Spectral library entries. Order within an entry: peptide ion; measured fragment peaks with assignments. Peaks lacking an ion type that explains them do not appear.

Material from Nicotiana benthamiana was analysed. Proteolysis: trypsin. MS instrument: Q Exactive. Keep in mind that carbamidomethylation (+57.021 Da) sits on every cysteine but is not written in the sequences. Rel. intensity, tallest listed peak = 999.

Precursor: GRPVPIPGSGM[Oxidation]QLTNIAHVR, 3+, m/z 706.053
101.071 217 immonium Q
110.072 371 immonium H
175.119 999 y1+
197.103 157 b2-NH3+
254.155 219 b5++
274.187 163 y2+
389.186 209 int(M[Oxidation]QL)
410.251 349 b4+
411.248 248 y3+
482.282 415 y4+
592.392 429 a6+
620.389 940 b6+
709.411 313 y6+
716.887 182 y14-CH4SO++
740.370 170 y14-NH3++
748.885 288 y14++
810.458 856 y7+
918.523 196 b10+
923.546 289 y8+
1048.519 148 b11-NH3+
How sure: 0.99

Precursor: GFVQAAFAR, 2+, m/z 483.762
101.071 111 immonium Q
120.081 999 immonium F
158.092 76 y1-NH3+
175.119 419 y1+
177.102 828 a2+
191.117 39 int(AF-CO)
200.103 67 int(QA)
205.097 629 b2+
219.113 50 int(AF)
228.134 234 int(VQ)
229.132 87 y2-NH3+
246.156 131 y2+
271.140 46 int(QAA)
290.149 50 int(AAF)
304.165 96 b3+
361.186 41 int(AAFA)
376.196 87 y3-NH3+
393.224 148 y3+
447.231 42 y4-NH3+
464.261 415 y4+
518.271 45 y5-NH3+
535.298 948 y5+
646.331 277 y6-NH3+
663.356 811 y6+
762.425 344 y7+
How sure: 0.99

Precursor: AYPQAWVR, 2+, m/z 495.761
101.071 12 immonium Q
112.087 10 immonium R-NH3
136.076 999 immonium Y
158.092 36 y1-NH3+
159.092 29 immonium W
175.119 197 y1+
198.123 127 int(PQ-CO)
207.113 763 a2+
226.118 333 int(PQ)
235.107 100 b2+
257.160 47 y2-NH3+
258.124 33 int(AW)
258.160 23 int(WV-CO)
274.187 49 y2+
286.154 11 int(WV)
297.155 131 int(PQA)
370.198 198 y6-NH3++
378.711 656 y6++
443.240 20 y3-NH3+
460.267 125 y3+
483.236 50 int(PQAW)
514.277 11 y4-NH3+
531.303 660 y4+
582.302 36 int(PQAWV)
642.336 174 y5-NH3+
659.361 523 y5+
739.392 40 y6-NH3+
756.414 978 y6+
How sure: 0.99